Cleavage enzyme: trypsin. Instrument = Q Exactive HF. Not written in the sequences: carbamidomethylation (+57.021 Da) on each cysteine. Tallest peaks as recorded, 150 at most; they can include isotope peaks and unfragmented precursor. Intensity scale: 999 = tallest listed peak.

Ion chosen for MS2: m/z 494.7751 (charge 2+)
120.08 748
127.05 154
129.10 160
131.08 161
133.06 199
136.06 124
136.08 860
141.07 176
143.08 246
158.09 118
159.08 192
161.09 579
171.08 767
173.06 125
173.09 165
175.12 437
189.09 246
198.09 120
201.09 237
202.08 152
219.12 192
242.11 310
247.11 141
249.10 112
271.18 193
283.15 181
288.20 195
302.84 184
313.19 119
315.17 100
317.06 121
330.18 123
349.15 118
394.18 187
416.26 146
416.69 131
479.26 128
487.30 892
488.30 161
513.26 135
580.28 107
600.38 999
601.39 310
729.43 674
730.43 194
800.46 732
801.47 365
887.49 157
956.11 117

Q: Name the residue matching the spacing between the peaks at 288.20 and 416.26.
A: The step is 128.06; glutamine (Q) has residue mass 128.06 and matches it.

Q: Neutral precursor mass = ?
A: The value is 987.536 Da, the product of (m/z − 1.00728) and 2.

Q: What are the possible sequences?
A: TSAELAQIR (99%)

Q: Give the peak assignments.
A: y5 (600.38), y4 (487.30), b2-H2O (171.08), y7 (800.46), y6 (729.43), a2 (161.09), y1 (175.12), y7 isotope (801.47), b3-H2O (242.11), y5 isotope (601.39), b2 (189.09), int. AE (201.09), y2 (288.20), y6 isotope (730.43), y2-NH3 (271.18), int. SA (159.08), int. SA-H2O (141.07), int. AE-CO (173.09), y4 isotope (488.30), int. SA-CO (131.08), y8 (887.49), y3 (416.26), int. LAQ (313.19), y1-NH3 (158.09)

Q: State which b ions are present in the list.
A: b2.